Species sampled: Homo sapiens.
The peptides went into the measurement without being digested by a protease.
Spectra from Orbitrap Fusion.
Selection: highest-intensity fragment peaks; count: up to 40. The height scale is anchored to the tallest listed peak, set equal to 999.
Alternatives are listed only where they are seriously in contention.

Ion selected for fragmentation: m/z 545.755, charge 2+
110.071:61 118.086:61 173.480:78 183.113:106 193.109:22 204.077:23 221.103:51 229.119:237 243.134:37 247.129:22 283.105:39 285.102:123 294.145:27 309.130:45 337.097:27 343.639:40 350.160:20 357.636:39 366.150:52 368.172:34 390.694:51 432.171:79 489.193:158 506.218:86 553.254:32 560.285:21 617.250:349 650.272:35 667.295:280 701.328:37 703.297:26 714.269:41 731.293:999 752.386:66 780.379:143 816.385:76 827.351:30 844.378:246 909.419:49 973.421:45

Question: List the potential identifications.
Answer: HM[+15.9949]FGQNLEV, probability 99%

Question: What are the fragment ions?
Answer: 110.071: Imm-H | 118.086: y1 | 221.103: b2-CH4SO | 229.119: y2-H2O | 243.134: LE internal | 247.129: y2 | 285.102: b2 | 309.130: b5^2 | 357.636: b6-NH3^2 | 366.150: b6^2 | 368.172: b3-CH4SO | 432.171: b3 | 489.193: b4 | 553.254: b5-CH4SO | 617.250: b5 | 667.295: b6-CH4SO | 703.297: a6 | 714.269: b6-NH3 | 731.293: b6 | 780.379: b7-CH4SO | 816.385: a7 | 827.351: b7-NH3 | 844.378: b7 | 909.419: b8-CH4SO | 973.421: b8